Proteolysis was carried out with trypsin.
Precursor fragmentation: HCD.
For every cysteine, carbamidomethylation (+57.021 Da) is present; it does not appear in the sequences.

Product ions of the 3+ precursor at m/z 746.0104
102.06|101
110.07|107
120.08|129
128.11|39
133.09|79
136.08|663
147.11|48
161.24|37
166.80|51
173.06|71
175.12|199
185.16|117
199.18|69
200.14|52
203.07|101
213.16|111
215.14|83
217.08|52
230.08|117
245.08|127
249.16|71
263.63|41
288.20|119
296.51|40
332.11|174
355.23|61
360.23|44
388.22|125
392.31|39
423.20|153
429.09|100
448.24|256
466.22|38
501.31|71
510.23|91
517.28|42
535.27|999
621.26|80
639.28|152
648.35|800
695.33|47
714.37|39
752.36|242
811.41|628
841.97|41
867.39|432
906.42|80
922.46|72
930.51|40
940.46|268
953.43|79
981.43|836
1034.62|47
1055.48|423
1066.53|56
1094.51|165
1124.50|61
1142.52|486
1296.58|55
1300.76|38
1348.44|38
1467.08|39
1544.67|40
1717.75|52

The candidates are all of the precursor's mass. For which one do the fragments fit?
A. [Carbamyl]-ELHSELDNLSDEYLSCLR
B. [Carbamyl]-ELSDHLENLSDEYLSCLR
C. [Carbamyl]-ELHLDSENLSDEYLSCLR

A, [Carbamyl]-ELHSELDNLSDEYLSCLR. Totals of matched b and y ions: 18 for A, 14 for B and 15 for C.

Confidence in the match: 99%
Peaks accounted for:
m/z 535.27: y4
m/z 981.43: b8
m/z 648.35: y5
m/z 136.08: imm Y
m/z 811.41: y6
m/z 1142.52: y9
m/z 867.39: b7
m/z 1055.48: y8
m/z 940.46: y7
m/z 448.24: y3
m/z 752.36: b6
m/z 175.12: y1
m/z 332.11: internal-SDE
m/z 1094.51: b9
m/z 423.20: b3
m/z 639.28: b5
m/z 245.08: internal-DE
m/z 288.20: y2
m/z 230.08: internal-DN
m/z 110.07: imm H
m/z 203.07: internal-SD
m/z 102.06: imm E
m/z 510.23: b4
m/z 621.26: b5-H2O
m/z 953.43: a8
m/z 173.06: b1
m/z 1124.50: y9-H2O
m/z 1296.58: b11
m/z 217.08: internal-SE